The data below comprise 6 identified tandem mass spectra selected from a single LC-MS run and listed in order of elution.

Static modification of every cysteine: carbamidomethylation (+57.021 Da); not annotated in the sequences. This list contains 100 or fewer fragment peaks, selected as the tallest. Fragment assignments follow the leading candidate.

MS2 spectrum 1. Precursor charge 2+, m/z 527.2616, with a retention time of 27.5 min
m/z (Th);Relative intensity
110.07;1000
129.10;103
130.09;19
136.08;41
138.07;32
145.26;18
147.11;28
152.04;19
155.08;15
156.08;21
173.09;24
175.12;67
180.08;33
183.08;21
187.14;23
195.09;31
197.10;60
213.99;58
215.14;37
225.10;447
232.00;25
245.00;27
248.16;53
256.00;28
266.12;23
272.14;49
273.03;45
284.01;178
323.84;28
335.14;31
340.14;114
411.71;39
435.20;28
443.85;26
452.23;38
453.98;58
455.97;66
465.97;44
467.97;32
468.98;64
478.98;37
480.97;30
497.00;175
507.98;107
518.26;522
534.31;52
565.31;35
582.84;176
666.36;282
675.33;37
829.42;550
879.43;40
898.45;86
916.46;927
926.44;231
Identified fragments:
mz,ion
110.07,imm H
916.46,y7+
829.42,y6+
518.26,prec-H2O++
225.10,b2+
666.36,y5+
898.45,y7-H2O+
175.12,y1+
197.10,a2+
272.14,y2-NH3+
136.08,imm Y
452.23,y3+
215.14,int. TL
565.31,y4+
435.20,y3-NH3+
187.14,int. TL-CO
Leading candidate: HSYTLYNR 99%

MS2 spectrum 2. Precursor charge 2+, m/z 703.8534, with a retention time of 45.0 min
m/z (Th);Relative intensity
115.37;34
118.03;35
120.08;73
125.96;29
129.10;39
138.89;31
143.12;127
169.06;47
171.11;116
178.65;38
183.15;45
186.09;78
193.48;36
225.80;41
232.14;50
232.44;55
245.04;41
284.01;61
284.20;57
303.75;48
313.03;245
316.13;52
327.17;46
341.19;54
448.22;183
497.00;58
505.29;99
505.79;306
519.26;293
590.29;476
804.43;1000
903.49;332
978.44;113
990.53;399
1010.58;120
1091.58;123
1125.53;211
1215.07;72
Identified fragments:
mz,ion
804.43,y8+
590.29,y6+
990.53,y10+
903.49,y9+
519.26,y5+
448.22,y4+
1091.58,y11+
316.13,b2+
232.14,y2+
Leading candidate: (ac)-LCTSVTLAASEGR 99%

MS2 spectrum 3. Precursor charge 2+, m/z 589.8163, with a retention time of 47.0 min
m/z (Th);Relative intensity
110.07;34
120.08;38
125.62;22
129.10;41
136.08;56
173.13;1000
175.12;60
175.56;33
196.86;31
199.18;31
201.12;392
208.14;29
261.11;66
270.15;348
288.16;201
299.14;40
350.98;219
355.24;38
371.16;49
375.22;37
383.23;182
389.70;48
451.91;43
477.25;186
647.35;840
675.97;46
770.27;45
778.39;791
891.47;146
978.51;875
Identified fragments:
mz,ion
173.13,a2+
978.51,y9+
647.35,y6+
778.39,y7+
201.12,b2+
270.15,b3-H2O+
288.16,b3+
477.25,y4+
383.23,b4-H2O+
891.47,y8+
175.12,y1+
389.70,y7++
Leading candidate: SISIMGLNTSR 99%

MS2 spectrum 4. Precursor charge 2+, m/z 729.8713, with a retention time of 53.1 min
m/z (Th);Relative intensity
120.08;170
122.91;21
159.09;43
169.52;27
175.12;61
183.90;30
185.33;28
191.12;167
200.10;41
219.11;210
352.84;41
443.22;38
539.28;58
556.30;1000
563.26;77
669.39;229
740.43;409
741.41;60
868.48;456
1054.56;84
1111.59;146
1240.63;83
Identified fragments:
mz,ion
556.30,y4+
868.48,y7+
740.43,y6+
669.39,y5+
219.11,b2+
120.08,imm F
191.12,a2+
1111.59,y9+
1054.56,y8+
1240.63,y10+
175.12,y1+
539.28,y4-NH3+
159.09,imm W
200.10,int. QA
Leading candidate: FAEGWQALPHFR 99%

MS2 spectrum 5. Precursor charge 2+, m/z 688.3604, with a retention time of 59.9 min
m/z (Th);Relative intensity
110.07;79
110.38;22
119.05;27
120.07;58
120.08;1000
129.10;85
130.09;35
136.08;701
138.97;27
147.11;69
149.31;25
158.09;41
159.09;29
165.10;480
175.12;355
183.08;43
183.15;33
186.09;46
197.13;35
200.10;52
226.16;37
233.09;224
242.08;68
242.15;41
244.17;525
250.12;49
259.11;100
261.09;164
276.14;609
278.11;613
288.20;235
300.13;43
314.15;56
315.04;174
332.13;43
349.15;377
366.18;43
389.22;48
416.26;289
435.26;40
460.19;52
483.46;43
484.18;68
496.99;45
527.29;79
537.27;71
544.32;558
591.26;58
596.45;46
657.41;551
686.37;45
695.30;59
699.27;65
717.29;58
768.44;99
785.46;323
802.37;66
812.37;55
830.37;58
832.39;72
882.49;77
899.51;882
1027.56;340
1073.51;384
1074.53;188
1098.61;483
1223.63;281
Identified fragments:
mz,ion
899.51,y7+
136.08,imm Y
278.11,b2+
544.32,y4+
657.41,y5+
1098.61,y9+
349.15,b3+
175.12,y1+
1027.56,y8+
785.46,y6+
416.26,y3+
288.20,y2+
261.09,b2-NH3+
768.44,y6-NH3+
527.29,y4-NH3+
882.49,y7-NH3+
314.15,int. NAQ
200.10,int. AQ
250.12,a2+
186.09,int. NA
332.13,b3-NH3+
158.09,y1-NH3+
242.15,int. QL
Leading candidate: YNAQNQLQQLR 99%

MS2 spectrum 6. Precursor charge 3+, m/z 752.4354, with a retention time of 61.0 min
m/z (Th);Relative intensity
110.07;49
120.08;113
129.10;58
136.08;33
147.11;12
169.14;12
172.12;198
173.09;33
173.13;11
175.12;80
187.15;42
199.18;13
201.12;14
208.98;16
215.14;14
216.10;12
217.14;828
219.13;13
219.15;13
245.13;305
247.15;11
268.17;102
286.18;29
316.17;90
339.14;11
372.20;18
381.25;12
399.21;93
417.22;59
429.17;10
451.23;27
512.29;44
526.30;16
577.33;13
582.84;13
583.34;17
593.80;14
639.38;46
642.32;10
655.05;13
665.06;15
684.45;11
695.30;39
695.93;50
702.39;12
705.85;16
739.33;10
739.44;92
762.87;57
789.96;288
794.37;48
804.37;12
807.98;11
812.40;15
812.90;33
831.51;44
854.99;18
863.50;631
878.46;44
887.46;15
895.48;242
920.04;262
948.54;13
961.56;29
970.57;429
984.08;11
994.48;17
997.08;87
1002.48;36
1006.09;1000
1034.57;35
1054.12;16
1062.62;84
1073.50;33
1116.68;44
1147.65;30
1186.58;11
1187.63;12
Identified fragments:
mz,ion
1006.09,y18++
217.14,a2+
863.50,y15++
970.57,y17++
245.13,b2+
789.96,y14++
920.04,y16++
895.48,y8+
120.08,imm F
268.17,int. IAT-H2O
399.21,b4-H2O+
739.44,y13++
316.17,b3+
997.08,y18-H2O++
1062.62,y19++
175.12,y1+
417.22,b4+
695.93,y12++
639.38,y11++
512.29,b5-H2O+
878.46,y8-NH3+
187.15,int. TL-CO
1034.57,y9-NH3+
173.09,int. AT
1147.65,y10-NH3+
961.56,y17-H2O++
286.18,int. IAT
854.99,y15-NH3++
583.34,y10++ isotope
526.30,y9++
1054.12,y19-NH3++
215.14,int. TL
201.12,int. SL
582.84,y10++
173.13,int. SL-CO
Leading candidate: MIATLFTSLLLRPPPNLMAR 99%

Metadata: This sample is of Homo sapiens origin. These are HCD spectra.